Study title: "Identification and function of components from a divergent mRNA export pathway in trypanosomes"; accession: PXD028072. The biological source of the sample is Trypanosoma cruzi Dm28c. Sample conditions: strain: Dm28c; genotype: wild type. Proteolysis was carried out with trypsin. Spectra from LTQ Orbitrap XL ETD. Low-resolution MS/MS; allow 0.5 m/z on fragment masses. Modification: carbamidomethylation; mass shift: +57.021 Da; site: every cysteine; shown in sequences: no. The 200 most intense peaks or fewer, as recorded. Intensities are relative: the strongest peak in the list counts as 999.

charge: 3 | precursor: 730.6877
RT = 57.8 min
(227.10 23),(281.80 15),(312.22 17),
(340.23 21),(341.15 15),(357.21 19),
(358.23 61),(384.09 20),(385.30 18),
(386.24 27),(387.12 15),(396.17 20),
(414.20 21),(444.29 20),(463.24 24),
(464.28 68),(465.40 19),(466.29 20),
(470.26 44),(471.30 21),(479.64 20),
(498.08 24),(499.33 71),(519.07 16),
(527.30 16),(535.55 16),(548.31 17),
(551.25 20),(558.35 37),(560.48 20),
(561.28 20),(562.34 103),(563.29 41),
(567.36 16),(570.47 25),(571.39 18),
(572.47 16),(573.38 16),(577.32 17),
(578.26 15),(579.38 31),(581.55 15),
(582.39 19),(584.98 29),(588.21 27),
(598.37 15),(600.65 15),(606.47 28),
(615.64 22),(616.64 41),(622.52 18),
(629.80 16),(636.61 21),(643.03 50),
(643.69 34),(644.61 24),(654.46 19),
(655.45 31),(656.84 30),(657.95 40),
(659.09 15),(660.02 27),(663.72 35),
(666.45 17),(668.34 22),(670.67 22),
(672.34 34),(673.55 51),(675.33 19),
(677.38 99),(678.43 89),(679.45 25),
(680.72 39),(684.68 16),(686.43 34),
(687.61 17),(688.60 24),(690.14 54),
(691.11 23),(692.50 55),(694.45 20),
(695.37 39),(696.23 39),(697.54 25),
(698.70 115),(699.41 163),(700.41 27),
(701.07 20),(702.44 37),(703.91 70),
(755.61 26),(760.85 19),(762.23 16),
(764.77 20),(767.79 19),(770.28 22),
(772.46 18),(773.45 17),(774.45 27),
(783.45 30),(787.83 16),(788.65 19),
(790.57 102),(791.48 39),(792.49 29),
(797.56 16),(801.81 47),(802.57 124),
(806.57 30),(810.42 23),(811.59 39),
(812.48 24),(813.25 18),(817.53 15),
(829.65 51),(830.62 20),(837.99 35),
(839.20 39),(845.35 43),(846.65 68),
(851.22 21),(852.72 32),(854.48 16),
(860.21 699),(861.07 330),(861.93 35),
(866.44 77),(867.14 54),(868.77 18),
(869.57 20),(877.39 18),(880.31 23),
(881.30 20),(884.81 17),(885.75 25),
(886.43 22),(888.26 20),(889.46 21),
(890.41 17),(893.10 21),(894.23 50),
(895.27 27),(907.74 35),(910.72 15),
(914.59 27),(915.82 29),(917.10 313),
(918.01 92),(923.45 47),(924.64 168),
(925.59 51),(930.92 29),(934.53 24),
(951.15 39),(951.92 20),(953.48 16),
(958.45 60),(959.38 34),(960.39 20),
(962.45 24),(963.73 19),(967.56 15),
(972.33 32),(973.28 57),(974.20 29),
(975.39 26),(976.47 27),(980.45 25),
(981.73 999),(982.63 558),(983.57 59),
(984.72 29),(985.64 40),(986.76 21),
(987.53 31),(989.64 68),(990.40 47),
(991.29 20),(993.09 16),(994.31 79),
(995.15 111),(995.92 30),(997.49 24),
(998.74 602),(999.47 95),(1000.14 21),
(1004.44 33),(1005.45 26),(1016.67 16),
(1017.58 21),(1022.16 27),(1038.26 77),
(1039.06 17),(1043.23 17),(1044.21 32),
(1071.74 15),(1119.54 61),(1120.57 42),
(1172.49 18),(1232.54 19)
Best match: GHYTEGAELIDS(+27.99)VLDVCRK
Chance of being right: 85%
Other possibilities: none of these (15%)
Modified residues: formylation on S12
Elemental formula: C93H148N26O33S
Error: -0.5 ppm
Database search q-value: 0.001
Observed mass: 2189.041 Da
Order taken from the database: G1-H2, T4-E5, G6-E8, D11-S12, C17-K19
Peak identities: [(358.23, "b3"), (463.24, "y3"), (562.34, "y4"), (563.29, "y4 iso1"), (588.21, "b5"), (677.38, "y5"), (790.57, "y6"), (791.48, "y6 iso1"), (845.35, "b8"), (889.46, "y7"), (917.10, "y16(2+)"), (958.45, "b9"), (959.38, "b9 iso1"), (998.74, "y17(2+)"), (1119.54, "y9"), (1120.57, "y9 iso1")]